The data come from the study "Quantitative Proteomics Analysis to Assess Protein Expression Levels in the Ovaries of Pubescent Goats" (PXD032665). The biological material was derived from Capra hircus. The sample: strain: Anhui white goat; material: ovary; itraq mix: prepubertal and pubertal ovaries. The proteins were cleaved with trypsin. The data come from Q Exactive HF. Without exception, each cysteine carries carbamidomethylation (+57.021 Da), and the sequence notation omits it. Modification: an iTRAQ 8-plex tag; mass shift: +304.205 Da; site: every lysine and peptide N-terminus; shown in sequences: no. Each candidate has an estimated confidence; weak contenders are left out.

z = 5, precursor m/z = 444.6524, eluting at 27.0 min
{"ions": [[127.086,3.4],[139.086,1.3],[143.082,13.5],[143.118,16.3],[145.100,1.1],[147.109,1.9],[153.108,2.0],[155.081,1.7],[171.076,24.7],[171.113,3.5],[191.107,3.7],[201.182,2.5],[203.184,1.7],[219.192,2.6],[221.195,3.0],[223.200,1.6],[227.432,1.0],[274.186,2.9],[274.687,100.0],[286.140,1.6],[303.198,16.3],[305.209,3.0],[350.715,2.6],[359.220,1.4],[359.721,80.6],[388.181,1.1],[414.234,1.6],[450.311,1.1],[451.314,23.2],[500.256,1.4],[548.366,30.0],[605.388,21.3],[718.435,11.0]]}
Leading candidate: GAIGQP(ox)GIGFP(ox)GP(ox)P(ox)GPK (confidence 0.35); else something unlisted (confidence 0.65)
What each peak is: 451.314 y1; 548.366 y2; 274.687 y2²⁺; 605.388 y3; 303.198 y3²⁺; 718.435 y4; 359.721 y4²⁺; 127.086 int(GP-CO); 143.082 int(P(ox)G-CO); 143.118 int(IG-CO); 155.081 int(GP); 171.076 int(P(ox)G); 171.113 int(IG); 305.209 intact tag